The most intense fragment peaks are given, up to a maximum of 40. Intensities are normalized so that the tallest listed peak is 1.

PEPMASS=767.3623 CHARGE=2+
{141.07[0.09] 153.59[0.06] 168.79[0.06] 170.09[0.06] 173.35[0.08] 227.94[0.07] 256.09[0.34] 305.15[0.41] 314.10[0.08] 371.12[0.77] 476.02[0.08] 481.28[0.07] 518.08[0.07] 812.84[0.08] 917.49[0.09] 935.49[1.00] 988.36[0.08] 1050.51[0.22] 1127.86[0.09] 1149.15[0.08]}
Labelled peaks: b2 141.07, b3 256.09, b4 371.12, y8-H2O 917.49, y8 935.49, y9 1050.51
Rank 1: (+26)-GGDDLDPNYVLSSR
Posterior probability: 0.40

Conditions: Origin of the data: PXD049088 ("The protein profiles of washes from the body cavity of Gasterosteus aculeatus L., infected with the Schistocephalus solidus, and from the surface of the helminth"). The study's record names Gasterosteus aculeatus and Schistocephalus solidus. Conditions of this sample: setting: wild-caught, freshwater lake. Proteins were subjected to digestion with trypsin. Analysis was carried out on Q Exactive HF-X.